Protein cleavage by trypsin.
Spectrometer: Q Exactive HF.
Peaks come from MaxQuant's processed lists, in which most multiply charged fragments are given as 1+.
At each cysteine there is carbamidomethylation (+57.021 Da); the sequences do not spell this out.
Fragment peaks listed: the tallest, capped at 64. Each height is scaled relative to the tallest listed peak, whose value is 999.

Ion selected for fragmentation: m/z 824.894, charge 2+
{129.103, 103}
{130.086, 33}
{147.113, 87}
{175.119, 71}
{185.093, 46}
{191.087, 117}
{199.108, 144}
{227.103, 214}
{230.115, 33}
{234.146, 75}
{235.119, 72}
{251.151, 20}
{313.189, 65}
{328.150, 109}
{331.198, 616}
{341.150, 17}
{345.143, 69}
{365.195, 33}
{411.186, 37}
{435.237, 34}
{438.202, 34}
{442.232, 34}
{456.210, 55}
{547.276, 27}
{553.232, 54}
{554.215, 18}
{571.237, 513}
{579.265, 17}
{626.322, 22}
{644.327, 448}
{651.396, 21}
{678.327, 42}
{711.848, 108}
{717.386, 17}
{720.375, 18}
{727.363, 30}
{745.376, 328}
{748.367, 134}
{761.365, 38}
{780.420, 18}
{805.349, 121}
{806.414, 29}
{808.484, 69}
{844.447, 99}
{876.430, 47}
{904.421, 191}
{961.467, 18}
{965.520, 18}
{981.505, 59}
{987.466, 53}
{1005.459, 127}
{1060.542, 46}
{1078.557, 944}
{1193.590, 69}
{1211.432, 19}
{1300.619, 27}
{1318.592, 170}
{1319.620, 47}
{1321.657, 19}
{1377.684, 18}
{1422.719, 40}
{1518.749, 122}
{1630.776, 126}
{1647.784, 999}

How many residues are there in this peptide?
Peptide length = 15 residues.

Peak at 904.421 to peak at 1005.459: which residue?
Taking the difference yields 101.038, in agreement with threonine (T), residue mass 101.048.

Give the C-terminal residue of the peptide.
Residue: lysine (K).

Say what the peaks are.
147.113: y1; 234.146: y2; 331.198: y3; 547.276: y5; 644.327: y6; 745.376: y7; 844.447: y8; 981.505: y9; 1078.557: y10; 1193.590: y11; 711.848: y13 2+; 227.103: b2; 328.150: b3; 456.210: b4; 571.237: b5; 805.349: b7; 904.421: b8; 1005.459: b9; 1318.592: b12; 129.103: y1-H2O; 130.086: y1-NH3; 313.189: y3-H2O; 442.232: y4-H2O; 626.322: y6-H2O; 727.363: y7-H2O; 1060.542: y10-H2O; 438.202: b4-H2O; 553.232: b5-H2O; 554.215: b5-NH3; 987.466: b9-H2O; 199.108: a2; 876.430: a8; 185.093: internal PS; 230.115: internal TQ; 235.119: internal PH; 341.150: internal QDP; 345.143: internal TQD; 411.186: internal PSEP; 435.237: internal PHVT

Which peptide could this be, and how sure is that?
1) PETQDPHVTPSEPSK (firm)

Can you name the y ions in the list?
y1, y2, y3, y5, y6, y7, y8, y9, y10, y11 and y13.

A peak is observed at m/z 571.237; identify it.
m/z 571.237, ion b5, the first 5 residues (PETQD), charge 1+.

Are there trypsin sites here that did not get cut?
No missed sites.

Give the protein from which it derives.
Pyruvate, phosphate dikinase (ppdK, A0ABY3Z840), residues 2 to 16.